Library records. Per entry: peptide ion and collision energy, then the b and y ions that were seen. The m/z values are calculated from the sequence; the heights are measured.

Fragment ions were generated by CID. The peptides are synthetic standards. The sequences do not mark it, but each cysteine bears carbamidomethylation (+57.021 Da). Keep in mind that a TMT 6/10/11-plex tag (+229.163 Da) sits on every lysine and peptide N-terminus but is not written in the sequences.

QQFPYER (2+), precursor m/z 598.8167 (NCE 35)
175.119|12 "y1";
304.162|3 "y2";
358.229|29 "b1";
467.225|2 "y3";
486.287|58 "b2";
564.278|31 "y4";
633.356|100 "b3";
711.346|28 "y5";
730.409|5 "b4";
839.405|34 "y6";
893.472|31 "b5";
1022.514|71 "b6"

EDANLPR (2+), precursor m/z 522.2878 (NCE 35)
175.119|5 "y1";
272.172|9 "y2";
359.213|8 "b1";
385.256|4 "y3";
474.240|100 "b2";
499.299|7 "y4";
545.277|5 "b3";
570.336|99 "y5";
659.320|28 "b4";
685.363|13 "y6";
772.404|49 "b5";
869.457|6 "b6"

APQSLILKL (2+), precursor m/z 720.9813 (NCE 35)
301.207|44 "b1";
398.260|2 "b2";
489.360|25 "y2";
526.319|6 "b3";
570.881|13 "y8(2+)";
602.444|31 "y3";
613.351|11 "b4";
655.434|88 "b8(2+)";
715.528|14 "y4";
726.435|8 "b5";
828.612|9 "y5";
839.519|20 "b6";
915.644|17 "y6";
952.603|13 "b7";
1043.703|2 "y7";
1140.755|100 "y8"

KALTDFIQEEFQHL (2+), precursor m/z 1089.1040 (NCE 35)
397.219|1 "y3";
544.288|6 "y4";
587.428|14 "b1";
624.392|7 "b7(2+)";
653.309|1 "y10(2+)";
658.465|7 "b2";
673.330|4 "y5";
688.421|17 "b8(2+)";
703.833|1 "y11(2+)";
752.942|24 "b9(2+)";
771.549|10 "b3";
802.373|7 "y6";
817.464|58 "b10(2+)";
872.597|6 "b4";
890.998|47 "b11(2+)";
930.432|7 "y7";
955.027|100 "b12(2+)";
987.624|68 "b5";
1023.557|77 "b13(2+)";
1043.516|5 "y8";
1134.692|12 "b6";
1190.584|25 "y9";
1247.776|22 "b7";
1305.611|3 "y10";
1375.835|14 "b8";
1406.659|3 "y11";
1504.878|14 "b9";
1519.743|1 "y12";
1590.780|4 "y13";
1633.920|14 "b10";
1780.989|13 "b11";
1909.047|19 "b12"

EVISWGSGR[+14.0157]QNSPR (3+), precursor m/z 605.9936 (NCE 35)
175.119|21 "y1";
180.106|2 "y3(2+)";
237.127|1 "y4(2+)";
272.172|18 "y2";
301.156|15 "y5(2+)";
359.204|42 "y3";
386.215|3 "y6(2+)";
414.725|6 "y7(2+)";
458.281|56 "b2";
473.247|29 "y4";
486.752|9 "y9(2+)";
571.365|78 "b3";
579.792|25 "y10(2+)";
601.305|31 "y5";
623.308|22 "y11(2+)";
658.397|80 "b4";
672.367|13 "b10(2+)";
679.850|43 "y12(2+)";
729.389|100 "b11(2+)";
771.422|2 "y6";
772.905|85 "b12(2+)";
821.431|87 "b13(2+)";
828.443|15 "y7";
844.477|20 "b5";
901.498|17 "b6";
915.476|2 "y8";
972.497|3 "y9";
988.530|11 "b7";
1045.552|5 "b8";
1215.668|2 "b9";
1358.692|1 "y12"

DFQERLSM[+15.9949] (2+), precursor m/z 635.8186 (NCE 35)
253.085|12 "y2";
345.197|6 "b1";
366.169|5 "y3";
453.238|66 "b5(2+)";
492.266|2 "b2";
509.780|58 "b6(2+)";
522.270|4 "y4";
553.296|100 "b7(2+)";
620.324|5 "b3";
749.367|4 "b4";
905.468|15 "b5";
926.440|3 "y7";
1018.552|21 "b6";
1105.584|10 "b7"

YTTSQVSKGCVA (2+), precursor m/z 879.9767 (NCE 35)
494.281|9 "b2";
595.329|12 "b3";
677.393|32 "b8(2+)";
682.361|7 "b4";
683.864|3 "y11(2+)";
705.903|17 "b9(2+)";
763.433|15 "y5";
785.919|100 "b10(2+)";
810.419|23 "b5";
835.453|77 "b11(2+)";
850.465|40 "y6";
909.488|21 "b6";
949.534|16 "y7";
996.520|8 "b7";
1077.592|8 "y8";
1164.624|15 "y9";
1265.672|16 "y10";
1410.799|1 "b9"

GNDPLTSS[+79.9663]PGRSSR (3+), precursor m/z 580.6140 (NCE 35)
175.119|2 "y1";
253.146|1 "y4(2+)";
262.151|1 "y2";
330.183|60 "y6(2+)";
349.183|5 "y3";
401.235|1 "b2";
413.682|2 "y7(2+)";
457.198|2 "y8(2+)";
507.722|4 "y9(2+)";
516.262|100 "b3";
562.306|6 "y5";
564.264|96 "y10(2+)";
612.790|46 "y11(2+)";
613.314|38 "b4";
659.358|3 "y6";
696.330|7 "b11(2+)";
726.398|6 "b5";
727.325|2 "y13(2+)";
783.362|2 "b13(2+)";
826.357|1 "y7";
827.446|2 "b6";
913.389|2 "y8";
914.478|1 "b7";
1014.436|1 "y9"

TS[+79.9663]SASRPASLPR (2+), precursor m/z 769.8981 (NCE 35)
272.172|28 "y2";
331.218|15 "b1";
385.256|18 "y3";
398.743|3 "y7(2+)";
442.259|2 "y8(2+)";
450.213|3 "b6(2+)";
472.288|8 "y4";
477.778|2 "y9(2+)";
498.216|16 "b2";
521.294|22 "y10(2+)";
534.258|1 "b8(2+)";
543.325|7 "y5";
577.774|3 "b9(2+)";
585.248|9 "b3";
604.793|10 "y11(2+)";
634.316|43 "b10(2+)";
640.378|100 "y6";
656.285|19 "b4";
682.842|50 "b11(2+)";
743.317|17 "b5";
796.479|9 "y7";
883.511|13 "y8";
899.419|50 "b6";
954.548|18 "y9";
996.471|2 "b7";
1041.580|46 "y10";
1067.508|10 "b8";
1154.540|4 "b9";
1208.578|6 "y11";
1267.625|36 "b10";
1364.677|11 "b11"

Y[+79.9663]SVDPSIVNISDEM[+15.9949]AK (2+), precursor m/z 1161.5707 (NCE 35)
376.276|3 "y1";
447.313|1 "y2";
473.200|3 "b1";
560.232|2 "b2";
594.348|1 "y3";
659.300|11 "b3";
723.391|8 "y4";
774.327|100 "b4";
774.911|20 "y12(2+)";
838.418|1 "y5";
925.450|6 "y6";
1038.534|3 "y7";
1071.496|4 "b7";
1152.577|4 "y8";
1170.565|3 "b8";
1251.645|6 "y9";
1284.607|2 "b9";
1364.729|1 "y10";
1397.692|5 "b10";
1484.724|20 "b11";
1548.814|57 "y12";
1599.750|9 "b12";
1663.841|2 "y13";
1728.793|2 "b13";
1849.941|1 "y15";
1946.866|2 "b15"